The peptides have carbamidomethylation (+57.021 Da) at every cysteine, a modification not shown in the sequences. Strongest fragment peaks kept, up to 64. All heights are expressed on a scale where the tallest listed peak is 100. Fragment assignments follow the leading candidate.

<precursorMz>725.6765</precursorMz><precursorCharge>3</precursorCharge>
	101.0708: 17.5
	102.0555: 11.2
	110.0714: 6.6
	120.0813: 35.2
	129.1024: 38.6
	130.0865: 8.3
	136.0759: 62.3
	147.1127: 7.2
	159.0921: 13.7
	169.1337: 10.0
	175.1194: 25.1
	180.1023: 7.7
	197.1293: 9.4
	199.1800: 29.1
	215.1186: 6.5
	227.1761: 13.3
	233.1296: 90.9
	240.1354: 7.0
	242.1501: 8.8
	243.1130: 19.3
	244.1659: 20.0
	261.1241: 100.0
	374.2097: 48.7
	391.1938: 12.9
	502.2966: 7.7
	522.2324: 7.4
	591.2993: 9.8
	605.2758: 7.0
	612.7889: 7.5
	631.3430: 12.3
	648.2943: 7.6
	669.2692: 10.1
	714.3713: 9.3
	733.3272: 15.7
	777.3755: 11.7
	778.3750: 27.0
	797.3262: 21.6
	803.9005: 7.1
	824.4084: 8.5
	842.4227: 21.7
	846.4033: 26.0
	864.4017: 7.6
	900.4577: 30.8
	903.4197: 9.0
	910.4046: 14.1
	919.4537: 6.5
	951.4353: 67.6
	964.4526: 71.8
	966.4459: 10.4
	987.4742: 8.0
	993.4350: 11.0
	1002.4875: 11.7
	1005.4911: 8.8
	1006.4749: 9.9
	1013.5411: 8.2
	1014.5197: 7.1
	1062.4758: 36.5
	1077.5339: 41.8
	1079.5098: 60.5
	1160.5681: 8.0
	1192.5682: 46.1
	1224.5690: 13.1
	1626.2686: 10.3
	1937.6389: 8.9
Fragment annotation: 136.0759: imm. Y, 175.1194: y_1, 842.4227: b_7, 797.3262: y_6, 101.0708: imm. Q, 733.3272: y_6-CH4SO, 910.4046: y_7, 391.1938: y_3, 102.0555: a_1, 669.2692: y_5, 1005.4911: b_8, 824.4084: b_7-H2O, 987.4742: b_8-H2O, 522.2324: y_4, 240.1354: b_2-H2O
Top candidate: EKDVEQLYIM[Oxidation]LQM[Oxidation]MSER (confidence 95%)
PTMs: oxidation on M10 and oxidation on M13
Monoisotopic mass: 2174.0058 Da
Precursor mass error: +0.9 ppm
Bonds covered: 8 of 16
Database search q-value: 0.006
Neutral mass: 2174.008 Da
Order not shown by the fragments: E1-L7, I9-M10, S15-E16

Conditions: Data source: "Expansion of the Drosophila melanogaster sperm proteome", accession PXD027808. The biological material was derived from Drosophila melanogaster. Sample conditions: strain: w1118; material: sperm from seminal vesicles; time: 7 days old; medium: cornmeal medium. Digestion: trypsin. Tandem mass spectra were obtained on Q Exactive.